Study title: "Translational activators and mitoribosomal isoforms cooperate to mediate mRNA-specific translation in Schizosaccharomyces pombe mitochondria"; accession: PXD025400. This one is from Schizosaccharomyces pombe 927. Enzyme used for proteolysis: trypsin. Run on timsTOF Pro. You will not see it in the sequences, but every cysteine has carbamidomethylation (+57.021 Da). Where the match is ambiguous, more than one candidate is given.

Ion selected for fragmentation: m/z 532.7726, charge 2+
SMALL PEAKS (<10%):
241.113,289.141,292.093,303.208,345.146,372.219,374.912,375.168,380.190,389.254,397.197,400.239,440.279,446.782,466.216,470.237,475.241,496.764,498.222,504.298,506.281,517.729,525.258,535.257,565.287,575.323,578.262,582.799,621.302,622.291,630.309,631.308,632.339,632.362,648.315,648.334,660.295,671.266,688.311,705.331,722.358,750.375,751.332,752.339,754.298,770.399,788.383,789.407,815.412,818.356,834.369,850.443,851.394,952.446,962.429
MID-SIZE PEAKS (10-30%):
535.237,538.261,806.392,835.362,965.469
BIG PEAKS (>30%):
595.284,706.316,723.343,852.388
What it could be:
1. VLEQGSFER 0.99
Modified residues: none; Elemental formula: C46H73N13O16; Calculated mass: 1063.5298 Da; Error: +0.8 ppm; Share of listed intensity explained: 57%; Protein match: ATP-dependent permease MDL1, mitochondrial (mdl1, Q9Y7M7); Position in protein: 697-705; Organism: Schizosaccharomyces pombe; Order taken from the database: S6-R9
Fragment ions:
* 852.388 = y(7)
* 723.343 = y(6)
* 595.284 = y(5)
* 706.316 = y(6)-NH3
* 965.469 = y(8)
* 538.261 = y(4)
* 835.362 = y(7)-NH3
* 834.369 = y(7)-H2O
* 705.331 = y(6)-H2O
* 578.262 = y(5)-NH3
* 289.141 = y(5)-H2O(2+)